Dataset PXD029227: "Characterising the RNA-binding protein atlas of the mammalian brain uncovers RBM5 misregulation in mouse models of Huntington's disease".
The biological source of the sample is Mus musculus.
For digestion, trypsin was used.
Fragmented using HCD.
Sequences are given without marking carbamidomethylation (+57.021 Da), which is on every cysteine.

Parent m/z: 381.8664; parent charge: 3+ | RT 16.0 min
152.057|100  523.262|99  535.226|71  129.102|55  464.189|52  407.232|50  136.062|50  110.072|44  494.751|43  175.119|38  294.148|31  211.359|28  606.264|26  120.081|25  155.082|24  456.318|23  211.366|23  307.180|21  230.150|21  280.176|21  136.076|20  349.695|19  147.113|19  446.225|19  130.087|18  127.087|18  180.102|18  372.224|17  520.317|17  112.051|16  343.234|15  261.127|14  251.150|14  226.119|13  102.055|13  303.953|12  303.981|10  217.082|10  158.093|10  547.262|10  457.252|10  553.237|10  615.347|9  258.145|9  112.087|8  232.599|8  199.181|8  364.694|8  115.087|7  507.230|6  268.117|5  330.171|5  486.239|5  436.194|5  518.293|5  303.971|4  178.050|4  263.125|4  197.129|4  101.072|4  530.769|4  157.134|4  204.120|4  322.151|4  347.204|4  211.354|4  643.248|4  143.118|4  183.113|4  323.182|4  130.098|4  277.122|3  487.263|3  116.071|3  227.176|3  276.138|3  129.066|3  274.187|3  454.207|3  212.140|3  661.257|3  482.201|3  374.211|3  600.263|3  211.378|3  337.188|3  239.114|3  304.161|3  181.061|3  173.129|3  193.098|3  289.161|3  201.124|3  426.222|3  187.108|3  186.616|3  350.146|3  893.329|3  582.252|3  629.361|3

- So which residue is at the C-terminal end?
  Lysine, written K.

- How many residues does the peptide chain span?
  Its length is 10 residues.

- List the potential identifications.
  ETHNAAIIM[+15.9949]K [99%]

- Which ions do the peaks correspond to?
  * 102.06 = a1
* 110.07 = imm. H
* 129.10 = y1-H2O
* 130.09 = y1-NH3
* 147.11 = y1
* 204.12 = y3 2+
* 230.15 = y2-CH4SO
* 232.60 = b4-H2O 2+
* 268.12 = b5-H2O 2+
* 276.14 = y2-H2O
* 277.12 = b5 2+
* 294.15 = y2
* 343.23 = y3-CH4SO
* 350.15 = b3-H2O
* 374.21 = int IIM[+15.9949]
* 407.23 = y3
* 454.21 = a4
* 456.32 = y4-CH4SO
* 457.25 = y8 2+
* 464.19 = b4-H2O
* 482.20 = b4
* 520.32 = y4
* 535.23 = b5-H2O
* 553.24 = b5
* 606.26 = b6-H2O

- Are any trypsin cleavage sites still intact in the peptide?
  No site was missed.

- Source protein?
  Glia maturation factor beta (Gmfb, Q9CQI3), residues 26 to 35.